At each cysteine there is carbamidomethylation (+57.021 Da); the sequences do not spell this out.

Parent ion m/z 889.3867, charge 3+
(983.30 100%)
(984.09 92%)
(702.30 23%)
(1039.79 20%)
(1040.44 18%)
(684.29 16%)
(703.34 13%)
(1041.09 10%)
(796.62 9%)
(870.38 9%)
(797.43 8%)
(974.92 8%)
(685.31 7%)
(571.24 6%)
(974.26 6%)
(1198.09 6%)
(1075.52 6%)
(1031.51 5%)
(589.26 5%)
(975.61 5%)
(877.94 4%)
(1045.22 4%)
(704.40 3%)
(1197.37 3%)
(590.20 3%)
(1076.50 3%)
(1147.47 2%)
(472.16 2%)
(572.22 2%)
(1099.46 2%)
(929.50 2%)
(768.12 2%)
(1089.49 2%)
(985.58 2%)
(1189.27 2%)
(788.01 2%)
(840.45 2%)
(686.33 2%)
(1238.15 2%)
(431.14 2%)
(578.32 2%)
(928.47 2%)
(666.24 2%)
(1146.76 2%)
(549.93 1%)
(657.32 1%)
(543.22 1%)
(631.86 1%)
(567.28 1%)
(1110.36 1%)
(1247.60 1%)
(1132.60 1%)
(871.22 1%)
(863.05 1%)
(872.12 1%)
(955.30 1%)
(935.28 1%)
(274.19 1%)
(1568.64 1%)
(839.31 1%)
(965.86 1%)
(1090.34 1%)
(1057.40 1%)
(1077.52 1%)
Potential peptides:
1. SWTDVLPEFGGDTYGSDNFM[+15.9949]QQR (prob. 99%)
Formula: C116H164N30O41S; Theoretical neutral mass: 2665.1391 Da; Error: -0.3 ppm; Explained intensity: 48%; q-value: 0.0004; Protein match: Outer membrane porin C (ompC, Q8XE41); Measured neutral mass: 2665.138 Da; Cleavage: one end was not made by the enzyme
Fragment assignments:
(983.30 100%) <y17²⁺>
(984.09 92%) <?>
(702.30 23%) <b6>
(1039.79 20%) <y18²⁺>
(1040.44 18%) <?>
(684.29 16%) <b6-H2O>
(703.34 13%) <?>
(1041.09 10%) <y8>
(796.62 9%) <y14²⁺>
(870.38 9%) <?>
(797.43 8%) <?>
(974.92 8%) <?>
(685.31 7%) <b6-H2O M+1>
(571.24 6%) <b5-H2O>
(974.26 6%) <?>
(1198.09 6%) <?>
(1075.52 6%) <b9>
(1031.51 5%) <?>
(589.26 5%) <b5>
(975.61 5%) <?>
(877.94 4%) <?>
(1045.22 4%) <b19²⁺>
(704.40 3%) <?>
(1197.37 3%) <y21²⁺>
(590.20 3%) <?>
(1076.50 3%) <b9 M+1>
(1147.47 2%) <?>
(472.16 2%) <b4-H2O>
(572.22 2%) <b5-H2O M+1>
(1099.46 2%) <?>
(929.50 2%) <?>
(768.12 2%) <?>
(1089.49 2%) <?>
(985.58 2%) <?>
(1189.27 2%) <?>
(788.01 2%) <?>
(840.45 2%) <?>
(686.33 2%) <?>
(1238.15 2%) <?>
(431.14 2%) <?>
(578.32 2%) <?>
(928.47 2%) <?>
(666.24 2%) <?>
(1146.76 2%) <?>
(549.93 1%) <?>
(657.32 1%) <?>
(543.22 1%) <?>
(631.86 1%) <?>
(567.28 1%) <?>
(1110.36 1%) <?>
(1247.60 1%) <?>
(1132.60 1%) <?>
(871.22 1%) <?>
(863.05 1%) <?>
(872.12 1%) <?>
(955.30 1%) <?>
(935.28 1%) <?>
(274.19 1%) <?>
(1568.64 1%) <?>
(839.31 1%) <?>
(965.86 1%) <?>
(1090.34 1%) <?>
(1057.40 1%) <?>
(1077.52 1%) <?>

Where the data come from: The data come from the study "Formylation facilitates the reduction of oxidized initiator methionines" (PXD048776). Sample: Escherichia coli. Conditions of this sample: method: C18 nanoLC, Orbitrap Fusion Lumos, positive mode, DDA CID. The proteins had been digested by trypsin. Ions fragmented via CID. Fragment tolerance: 0.5 m/z.